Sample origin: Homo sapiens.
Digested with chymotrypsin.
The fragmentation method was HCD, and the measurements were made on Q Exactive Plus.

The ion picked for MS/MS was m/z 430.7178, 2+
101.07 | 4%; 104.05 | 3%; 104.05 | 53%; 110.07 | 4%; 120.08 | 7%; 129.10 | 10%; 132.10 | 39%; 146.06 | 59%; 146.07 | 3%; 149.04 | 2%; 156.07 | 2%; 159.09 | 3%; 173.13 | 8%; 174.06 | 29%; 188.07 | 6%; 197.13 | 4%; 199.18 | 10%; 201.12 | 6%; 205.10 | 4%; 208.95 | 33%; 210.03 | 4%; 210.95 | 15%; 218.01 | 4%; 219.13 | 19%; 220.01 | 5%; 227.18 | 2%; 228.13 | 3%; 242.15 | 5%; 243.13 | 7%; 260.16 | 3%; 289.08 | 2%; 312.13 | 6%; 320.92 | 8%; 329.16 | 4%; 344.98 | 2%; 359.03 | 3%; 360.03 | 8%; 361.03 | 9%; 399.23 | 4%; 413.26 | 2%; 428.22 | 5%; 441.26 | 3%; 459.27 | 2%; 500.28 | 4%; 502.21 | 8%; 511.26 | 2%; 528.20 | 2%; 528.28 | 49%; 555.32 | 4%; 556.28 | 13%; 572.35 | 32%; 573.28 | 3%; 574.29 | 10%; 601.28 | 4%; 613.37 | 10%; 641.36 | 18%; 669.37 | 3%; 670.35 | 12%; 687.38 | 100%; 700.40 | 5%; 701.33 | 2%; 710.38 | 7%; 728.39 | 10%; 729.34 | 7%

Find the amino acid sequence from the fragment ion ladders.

The precursor's neutral mass is 859.421 Da, given m/z 430.7178 and charge 2+.

The y series goes from the C-terminus, and its starting value is water plus a proton (19.018):
y1 132.10: +113.08 = L/I
y2 260.16: +128.06 = Q
y? 572.35: +312.19 = a mass that would fit R + R
y? 687.38: +115.03 = D
From the final y ion to the full peptide (MH+): 173.05 = M with the terminal +42.01

b fragments, read from the N-terminus, starting with one proton (1.007):
b1 174.06: +173.05 = M with the terminal +42.01
b2 289.08: +115.02 = D
b4 502.21: +213.13 = a gap (could be G + R, or N + V, in either order)
b5 601.28: +99.07 = V
b6 729.34: +128.06 = Q
MH+ less water exceeds the last b ion by 113.08, corresponding to L/I

Combined: (+42.01)-MD<213.13>VQL. These steps give only the mass of each gap. Any L could be I.

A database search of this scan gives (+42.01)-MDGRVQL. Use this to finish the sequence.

Gap 213.13 -> GR (213.123)
The whole peptide comes to 859.422 Da, against 859.421 measured.

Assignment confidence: almost certain
Annotation: 132.10 = y1, 260.16 = y2, 572.35 = y5, 687.38 = y6, 174.06 = b1, 289.08 = b2, 502.21 = b4, 601.28 = b5, 729.34 = b6, 242.15 = y2-H2O, 243.13 = y2-NH3, 555.32 = y5-NH3, 669.37 = y6-H2O, 670.35 = y6-NH3, 146.06 = a1, 573.28 = a5, 228.13 = int. VQ, 329.16 = int. DGR, 428.22 = int. DGRV, 441.26 = int. GRVQ, 101.07 = Q immonium, 104.05 = M immonium